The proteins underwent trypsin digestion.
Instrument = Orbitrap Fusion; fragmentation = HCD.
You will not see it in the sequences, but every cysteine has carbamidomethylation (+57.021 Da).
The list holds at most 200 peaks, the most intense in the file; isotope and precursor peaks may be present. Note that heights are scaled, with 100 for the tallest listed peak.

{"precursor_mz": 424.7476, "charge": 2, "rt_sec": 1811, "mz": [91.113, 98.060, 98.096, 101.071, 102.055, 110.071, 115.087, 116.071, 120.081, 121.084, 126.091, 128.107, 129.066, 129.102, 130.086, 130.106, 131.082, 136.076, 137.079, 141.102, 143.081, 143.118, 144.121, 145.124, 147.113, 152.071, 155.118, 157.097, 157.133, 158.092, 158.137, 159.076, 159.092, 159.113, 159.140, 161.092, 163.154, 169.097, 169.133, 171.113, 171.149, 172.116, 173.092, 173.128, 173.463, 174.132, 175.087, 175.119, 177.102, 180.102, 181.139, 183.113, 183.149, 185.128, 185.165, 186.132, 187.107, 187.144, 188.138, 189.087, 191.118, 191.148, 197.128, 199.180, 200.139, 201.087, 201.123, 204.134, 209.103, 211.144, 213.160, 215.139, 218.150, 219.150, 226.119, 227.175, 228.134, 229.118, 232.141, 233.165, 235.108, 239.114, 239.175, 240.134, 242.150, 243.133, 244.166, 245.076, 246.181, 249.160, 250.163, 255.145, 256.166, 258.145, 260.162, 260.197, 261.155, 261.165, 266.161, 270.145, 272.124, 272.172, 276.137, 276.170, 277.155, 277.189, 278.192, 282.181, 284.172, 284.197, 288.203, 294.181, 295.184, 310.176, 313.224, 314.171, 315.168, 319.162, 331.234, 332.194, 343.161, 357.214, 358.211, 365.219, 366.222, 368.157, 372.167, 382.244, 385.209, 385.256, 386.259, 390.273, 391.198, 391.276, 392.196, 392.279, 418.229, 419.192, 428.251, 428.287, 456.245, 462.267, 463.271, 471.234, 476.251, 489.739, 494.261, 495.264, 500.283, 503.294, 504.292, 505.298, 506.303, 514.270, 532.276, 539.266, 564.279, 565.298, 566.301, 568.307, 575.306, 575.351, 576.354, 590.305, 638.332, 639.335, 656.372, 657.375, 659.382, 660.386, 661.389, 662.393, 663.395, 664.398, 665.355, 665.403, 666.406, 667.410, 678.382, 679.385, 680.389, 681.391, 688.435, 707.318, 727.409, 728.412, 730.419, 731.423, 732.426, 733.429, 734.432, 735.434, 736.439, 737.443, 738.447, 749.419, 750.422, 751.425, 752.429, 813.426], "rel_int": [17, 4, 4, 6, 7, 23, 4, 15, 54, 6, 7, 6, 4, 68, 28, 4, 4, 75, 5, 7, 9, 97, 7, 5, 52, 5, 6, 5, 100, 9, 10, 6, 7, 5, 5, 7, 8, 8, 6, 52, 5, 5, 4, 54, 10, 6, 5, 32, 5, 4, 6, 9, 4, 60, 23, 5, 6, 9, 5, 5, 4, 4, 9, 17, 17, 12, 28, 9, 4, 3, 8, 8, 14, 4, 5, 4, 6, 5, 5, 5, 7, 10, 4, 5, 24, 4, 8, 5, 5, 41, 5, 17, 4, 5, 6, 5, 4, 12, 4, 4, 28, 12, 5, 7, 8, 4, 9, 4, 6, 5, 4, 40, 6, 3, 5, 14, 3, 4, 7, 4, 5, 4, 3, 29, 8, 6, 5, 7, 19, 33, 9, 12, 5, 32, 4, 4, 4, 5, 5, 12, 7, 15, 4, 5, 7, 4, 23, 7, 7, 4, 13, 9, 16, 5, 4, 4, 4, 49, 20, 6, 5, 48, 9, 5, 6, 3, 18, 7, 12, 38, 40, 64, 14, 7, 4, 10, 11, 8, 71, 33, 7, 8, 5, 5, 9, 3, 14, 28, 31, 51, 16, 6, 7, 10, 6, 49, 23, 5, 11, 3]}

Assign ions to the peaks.
147.113 y1 +K, 294.181 y2 +F, 365.219 y3 +A, 494.261 y4 +E, 565.298 y5 +A, 678.382 y6 +L, 749.419 y7 +A, 171.113 b2 +VA, 284.197 b3 +L, 129.102 y1-H2O, 130.086 y1-NH3, 276.170 y2-H2O, 277.155 y2-NH3, 476.251 y4-H2O, 143.118 a2, 256.166 int ALA, 272.124 int AEA, 314.171 int LAE, 385.209 int ALAE, 419.192 int AEAF, 102.055 immonium E, 120.081 immonium F, 121.084 immonium F isotope, 130.106 y1-H2O isotope, 144.121 a2 isotope, 172.116 b2 isotope, 295.184 y2 isotope, 366.222 y3 isotope, 495.264 y4 isotope, 566.301 y5 isotope, 679.385 y6 isotope, 680.389 y6 2nd isotope, 750.422 y7 isotope, 751.425 y7 2nd isotope

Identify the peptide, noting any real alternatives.
* VALAEAFK (confidence 0.99)

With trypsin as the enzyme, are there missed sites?
Zero.